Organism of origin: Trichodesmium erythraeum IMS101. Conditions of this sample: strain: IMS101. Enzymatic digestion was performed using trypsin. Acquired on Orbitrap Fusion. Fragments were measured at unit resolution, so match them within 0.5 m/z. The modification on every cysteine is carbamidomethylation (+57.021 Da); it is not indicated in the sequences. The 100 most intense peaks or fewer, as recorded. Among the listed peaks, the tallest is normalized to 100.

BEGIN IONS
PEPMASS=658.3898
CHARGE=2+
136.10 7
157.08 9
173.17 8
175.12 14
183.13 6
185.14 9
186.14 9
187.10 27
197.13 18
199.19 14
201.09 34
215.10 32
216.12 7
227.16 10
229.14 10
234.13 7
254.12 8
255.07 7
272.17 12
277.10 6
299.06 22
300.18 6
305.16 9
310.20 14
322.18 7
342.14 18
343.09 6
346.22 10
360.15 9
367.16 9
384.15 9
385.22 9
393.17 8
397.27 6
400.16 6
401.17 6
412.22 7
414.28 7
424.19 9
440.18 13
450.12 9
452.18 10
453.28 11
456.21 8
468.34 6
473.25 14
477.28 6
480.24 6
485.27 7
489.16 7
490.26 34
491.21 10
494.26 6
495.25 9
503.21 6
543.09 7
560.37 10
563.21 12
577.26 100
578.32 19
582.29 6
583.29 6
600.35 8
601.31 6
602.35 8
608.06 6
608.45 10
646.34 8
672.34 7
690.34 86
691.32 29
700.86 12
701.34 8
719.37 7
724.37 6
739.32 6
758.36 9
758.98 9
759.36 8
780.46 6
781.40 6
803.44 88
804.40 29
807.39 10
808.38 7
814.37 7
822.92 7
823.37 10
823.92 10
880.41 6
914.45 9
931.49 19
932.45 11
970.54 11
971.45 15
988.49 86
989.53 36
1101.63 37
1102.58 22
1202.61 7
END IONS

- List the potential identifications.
  * LTLGQLLSPAFR, 0.99

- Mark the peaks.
  157.08 (y1-H2O+), 175.12 (y1+), 187.10 (a2+), 197.13 (b2-H2O+), 215.10 (b2+), 305.16 (y2-NH3+), 310.20 (b3-H2O+), 322.18 (y2+), 367.16 (b4-H2O+), 385.22 (b4+), 393.17 (y3+), 473.25 (y4-NH3+), 485.27 (a5+), 490.26 (y4+), 491.21 (y4+ iso1), 495.25 (b5-H2O+), 577.26 (y5+), 578.32 (y5+ iso1), 672.34 (y6-H2O+), 690.34 (y6+), 691.32 (y6+ iso1), 739.32 (b7+), 803.44 (y7+), 804.40 (y7+ iso1), 914.45 (y8-NH3+), 931.49 (y8+), 932.45 (y8+ iso1), 970.54 (y9-H2O+), 971.45 (y9-NH3+), 988.49 (y9+), 989.53 (y9+ iso1), 1101.63 (y10+), 1102.58 (y10+ iso1), 1202.61 (y11+)

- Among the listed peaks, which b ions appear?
  b2, b4 and b7.